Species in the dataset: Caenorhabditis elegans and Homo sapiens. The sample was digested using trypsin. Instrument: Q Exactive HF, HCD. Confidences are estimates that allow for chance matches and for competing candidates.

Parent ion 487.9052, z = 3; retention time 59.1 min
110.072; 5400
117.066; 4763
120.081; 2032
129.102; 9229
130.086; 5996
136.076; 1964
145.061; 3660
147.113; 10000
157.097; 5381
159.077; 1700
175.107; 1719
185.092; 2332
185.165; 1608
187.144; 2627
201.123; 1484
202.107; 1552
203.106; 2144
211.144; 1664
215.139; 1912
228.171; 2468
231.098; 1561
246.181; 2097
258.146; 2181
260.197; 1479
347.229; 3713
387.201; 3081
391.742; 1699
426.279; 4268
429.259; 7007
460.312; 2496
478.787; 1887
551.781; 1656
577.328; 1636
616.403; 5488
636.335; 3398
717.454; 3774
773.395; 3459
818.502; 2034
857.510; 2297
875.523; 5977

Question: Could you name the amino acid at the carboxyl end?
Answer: It is lysine (K).

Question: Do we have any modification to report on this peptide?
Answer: Modifications to report: none.

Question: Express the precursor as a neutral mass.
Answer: Computed: 1460.694 Da. Method: (m/z − 1.00728) × 3.

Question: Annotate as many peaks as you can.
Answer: 147.113 = y1 | 260.197 = y2 | 636.335 = y5 | 773.395 = y6 | 387.201 = y6^2 | 551.781 = y9^2 | 145.061 = b2 | 129.102 = y1-18 | 130.086 = y1-17 | 117.066 = a2 | 110.072 = H immonium | 120.081 = F immonium

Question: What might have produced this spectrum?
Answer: GSNTTEVHFDNLK (99%)
Probably co-isolated: VGTTGVITVK, 2+, precursor 487.80. Ions: 157.097 = b2 | 246.181 = y2 | 258.146 = b3 | 347.229 = y3 | 460.312 = y4 | 616.403 = y6 | 717.454 = y7 | 818.502 = y8 | 875.523 = y9